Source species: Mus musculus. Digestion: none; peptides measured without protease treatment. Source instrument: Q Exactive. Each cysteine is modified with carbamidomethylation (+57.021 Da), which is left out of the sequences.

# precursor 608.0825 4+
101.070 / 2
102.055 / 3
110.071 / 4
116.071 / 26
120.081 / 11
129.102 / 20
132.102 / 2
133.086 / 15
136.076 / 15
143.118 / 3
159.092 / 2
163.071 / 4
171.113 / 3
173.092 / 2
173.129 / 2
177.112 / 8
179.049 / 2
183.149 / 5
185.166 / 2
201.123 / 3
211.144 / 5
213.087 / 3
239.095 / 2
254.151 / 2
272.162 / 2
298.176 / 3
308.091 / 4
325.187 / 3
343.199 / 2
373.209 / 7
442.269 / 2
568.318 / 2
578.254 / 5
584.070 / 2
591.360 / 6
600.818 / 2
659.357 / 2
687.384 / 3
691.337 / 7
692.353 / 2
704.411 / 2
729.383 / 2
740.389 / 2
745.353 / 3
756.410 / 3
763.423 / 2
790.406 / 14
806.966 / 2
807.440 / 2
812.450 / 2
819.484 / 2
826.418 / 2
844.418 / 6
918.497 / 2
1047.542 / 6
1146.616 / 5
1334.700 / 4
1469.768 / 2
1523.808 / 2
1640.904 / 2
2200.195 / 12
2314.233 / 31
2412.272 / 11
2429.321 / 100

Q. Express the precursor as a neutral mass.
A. 2428.301 Da, obtained as 4 × (m/z − 1.00728).

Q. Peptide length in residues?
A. It has 20 residues.

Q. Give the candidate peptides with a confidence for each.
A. RYEEIVKEVSTYIKKIGYNP [99%]

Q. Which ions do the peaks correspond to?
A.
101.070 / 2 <?>
102.055 / 3 <immonium E>
110.071 / 4 <?>
116.071 / 26 <y1>
120.081 / 11 <?>
129.102 / 20 <?>
132.102 / 2 <?>
133.086 / 15 <?>
136.076 / 15 <immonium Y>
143.118 / 3 <?>
159.092 / 2 <?>
163.071 / 4 <?>
171.113 / 3 <?>
173.092 / 2 <?>
173.129 / 2 <?>
177.112 / 8 <?>
179.049 / 2 <?>
183.149 / 5 <?>
185.166 / 2 <?>
201.123 / 3 <?>
211.144 / 5 <?>
213.087 / 3 <y2-NH3>
239.095 / 2 <?>
254.151 / 2 <?>
272.162 / 2 <?>
298.176 / 3 <?>
308.091 / 4 <?>
325.187 / 3 <?>
343.199 / 2 <?>
373.209 / 7 <?>
442.269 / 2 <?>
568.318 / 2 <?>
578.254 / 5 <b4>
584.070 / 2 <?>
591.360 / 6 <?>
600.818 / 2 <?>
659.357 / 2 <?>
687.384 / 3 <?>
691.337 / 7 <b5>
692.353 / 2 <?>
704.411 / 2 <?>
729.383 / 2 <?>
740.389 / 2 <b12-H2O^2+>
745.353 / 3 <?>
756.410 / 3 <y13^2+>
763.423 / 2 <?>
790.406 / 14 <b6>
806.966 / 2 <?>
807.440 / 2 <?>
812.450 / 2 <?>
819.484 / 2 <y7>
826.418 / 2 <?>
844.418 / 6 <?>
918.497 / 2 <b7>
1047.542 / 6 <b8>
1146.616 / 5 <b9>
1334.700 / 4 <b11>
1469.768 / 2 <?>
1523.808 / 2 <?>
1640.904 / 2 <?>
2200.195 / 12 <b18>
2314.233 / 31 <b19>
2412.272 / 11 <?>
2429.321 / 100 <?>

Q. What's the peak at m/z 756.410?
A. m/z 756.410 is labelled y13^2+, which refers to the last 13 residues (EVSTYIKKIGYNP), charge 2+.

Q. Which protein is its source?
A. Elongation factor 1-alpha 1 (Eef1a1, P10126), residues 166 to 185.

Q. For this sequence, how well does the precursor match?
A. Against the calculated m/z of 608.0823, the error is +0.3 ppm.

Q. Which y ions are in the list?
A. y1, y7 and y13.